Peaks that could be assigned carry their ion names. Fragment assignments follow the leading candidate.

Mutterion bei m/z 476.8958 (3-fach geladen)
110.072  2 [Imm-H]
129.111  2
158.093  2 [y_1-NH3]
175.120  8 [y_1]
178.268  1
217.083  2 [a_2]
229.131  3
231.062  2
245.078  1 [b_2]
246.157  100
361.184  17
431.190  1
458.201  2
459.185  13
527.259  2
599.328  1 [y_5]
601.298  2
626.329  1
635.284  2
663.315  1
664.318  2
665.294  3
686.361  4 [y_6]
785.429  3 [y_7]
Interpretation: DENADVVSSSHIR, 0.90
PTMs: none; Precursor mass error: +1.0 ppm; Explained intensity: 13%; Backbone bonds with an ion: 5 of 12; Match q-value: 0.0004; Measured neutral mass: 1427.666 Da; Stretches of unproven order: D1-E2, N3-V6, S9-I12

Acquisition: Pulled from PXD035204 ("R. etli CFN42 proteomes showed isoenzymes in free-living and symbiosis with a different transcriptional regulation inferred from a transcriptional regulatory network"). Sample source (organism): Rhizobium etli CFN 42. Conditions of this sample: strain: CFN42; material: bacteroids from root nodules; setting: symbiosis with Phaseolus vulgaris; time: 18 days post-inoculation. Enzyme used for proteolysis: trypsin. How were the spectra acquired? On LTQ, using HCD.